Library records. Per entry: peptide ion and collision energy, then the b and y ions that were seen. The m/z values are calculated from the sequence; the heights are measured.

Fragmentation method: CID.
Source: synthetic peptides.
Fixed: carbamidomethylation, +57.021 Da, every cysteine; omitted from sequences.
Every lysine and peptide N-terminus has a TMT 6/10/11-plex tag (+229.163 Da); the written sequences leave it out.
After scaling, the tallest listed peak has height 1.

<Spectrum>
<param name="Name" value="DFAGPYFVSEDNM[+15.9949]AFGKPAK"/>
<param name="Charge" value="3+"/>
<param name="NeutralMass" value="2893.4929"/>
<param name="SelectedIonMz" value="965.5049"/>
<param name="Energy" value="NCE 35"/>
<mass>345.197 376.276 479.826 492.266 544.366 563.303 588.879 620.324 717.377 719.418 776.932 880.440 884.969 901.624 934.503 1027.509 1105.713 1126.577 1166.606 1176.075 1176.750 1202.125 1260.120 1275.659 1457.679</mass>
<int>0.12 0.25 0.12 0.12 0.88 0.25 0.12 0.25 0.12 0.50 0.12 0.25 0.25 0.25 0.12 0.25 0.25 0.38 0.25 0.38 0.62 0.12 1.00 0.12 0.38</int>
<ion>"b(1)" "y(1)" "y(5)^2" "b(2)" "y(3)" "b(3)" "y(7)^2" "b(4)" "b(5)" "y(9)^2" "y(10)^2" "b(6)" "y(12)^2" "y(4)" "y(13)^2" "b(7)" "y(6)" "b(8)" "y(17)^2" "b(17)^2" "y(7)" "y(18)^2" "b(19)^2" "y(19)^2" "b(11)"</ion>
</Spectrum>

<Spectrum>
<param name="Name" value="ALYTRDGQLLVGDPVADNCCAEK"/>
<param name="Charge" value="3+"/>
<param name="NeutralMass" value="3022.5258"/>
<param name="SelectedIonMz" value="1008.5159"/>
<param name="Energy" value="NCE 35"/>
<mass>301.207 376.276 414.291 417.755 475.269 503.780 505.318 563.247 567.809 576.355 577.355 624.351 678.402 680.893 696.826 730.427 736.386 758.938 782.850 816.451 832.385 834.503 864.978 888.927 896.417 914.512 945.469 949.530 1010.460 1064.565 1125.487 1134.610 1144.581 1196.524 1224.096 1247.695 1260.115 1295.592 1305.628 1324.636 1360.779 1362.170 1392.645 1459.847 1516.869 1564.693 1631.895 1663.762</mass>
<int>0.01 0.06 0.02 0.02 0.08 0.01 0.04 0.01 0.02 0.03 0.02 0.08 0.01 0.18 0.06 0.21 0.05 0.05 0.03 1.00 0.02 0.02 0.06 0.02 0.04 0.08 0.05 0.08 0.01 0.02 0.06 0.02 0.01 0.09 0.03 0.03 0.02 0.01 0.03 0.02 0.03 0.03 0.59 0.04 0.01 0.05 0.08 0.01</int>
<ion>"b(1)" "y(1)" "b(2)" "b(5)^2" "b(6)^2" "b(7)^2" "y(2)" "y(7)^2" "b(8)^2" "y(3)" "b(3)" "b(9)^2" "b(4)" "b(10)^2" "y(10)^2" "b(11)^2" "y(4)" "b(12)^2" "y(12)^2" "b(13)^2" "y(13)^2" "b(5)" "b(14)^2" "y(14)^2" "y(5)" "b(15)^2" "y(15)^2" "b(6)" "y(6)" "b(18)^2" "y(7)" "b(8)" "b(19)^2" "y(8)" "y(20)^2" "b(9)" "b(21)^2" "y(9)" "y(21)^2" "b(22)^2" "b(10)" "y(22)^2" "y(10)" "b(11)" "b(12)" "y(12)" "b(13)" "y(13)"</ion>
</Spectrum>

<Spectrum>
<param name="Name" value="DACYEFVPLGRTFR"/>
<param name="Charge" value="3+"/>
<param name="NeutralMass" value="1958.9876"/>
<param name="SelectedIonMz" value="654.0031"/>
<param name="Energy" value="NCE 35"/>
<mass>290.172 318.682 322.187 345.197 416.234 423.751 473.285 546.819 576.265 579.336 611.341 636.358 692.872 739.328 749.442 769.387 772.888 808.406 819.911 846.494 868.371 893.445 945.563 1015.439 1092.631 1114.508</mass>
<int>0.01 0.02 0.03 0.11 0.06 0.55 0.08 0.82 0.34 0.03 0.04 0.32 0.06 0.25 0.03 0.09 0.07 0.77 0.07 0.45 1.00 0.49 0.02 0.47 0.02 0.20</int>
<ion>"y(4)^2" "y(5)^2" "y(2)" "b(1)" "b(2)" "y(7)^2" "y(8)^2" "y(9)^2" "b(3)" "y(4)" "y(10)^2" "y(5)" "y(11)^2" "b(4)" "y(6)" "b(11)^2" "y(12)^2" "y(13)^2" "b(12)^2" "y(7)" "b(5)" "b(13)^2" "y(8)" "b(6)" "y(9)" "b(7)"</ion>
</Spectrum>

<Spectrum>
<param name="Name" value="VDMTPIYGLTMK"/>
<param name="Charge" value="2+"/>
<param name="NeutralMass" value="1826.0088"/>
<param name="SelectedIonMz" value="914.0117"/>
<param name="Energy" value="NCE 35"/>
<mass>329.239 376.276 444.266 507.316 575.306 576.338 608.364 626.862 676.354 721.448 749.896 773.406 778.469 886.491 941.533 1049.554 1054.617 1106.575 1151.670 1219.659 1252.717 1320.707 1383.758 1451.748 1498.785</mass>
<int>0.12 0.21 0.67 0.13 0.33 0.08 0.23 0.01 0.72 0.06 0.01 0.03 0.35 0.24 0.25 0.16 0.03 0.08 1.00 0.10 0.21 0.06 0.35 0.06 0.19</int>
<ion>"b(1)" "y(1)" "b(2)" "y(2)" "b(3)" "y(8)^2" "y(3)" "y(9)^2" "b(4)" "y(4)" "y(11)^2" "b(5)" "y(5)" "b(6)" "y(6)" "b(7)" "y(7)" "b(8)" "y(8)" "b(9)" "y(9)" "b(10)" "y(10)" "b(11)" "y(11)"</ion>
</Spectrum>

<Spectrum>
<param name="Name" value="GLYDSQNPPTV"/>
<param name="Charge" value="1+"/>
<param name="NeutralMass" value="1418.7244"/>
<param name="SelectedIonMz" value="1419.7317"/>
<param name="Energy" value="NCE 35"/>
<mass>413.239 563.339 678.366 765.398 893.457 1007.500 1104.552 1302.653</mass>
<int>0.01 0.03 0.29 0.04 0.18 1.00 0.12 0.07</int>
<ion>"y(4)" "b(3)" "b(4)" "b(5)" "b(6)" "b(7)" "b(8)" "b(10)"</ion>
</Spectrum>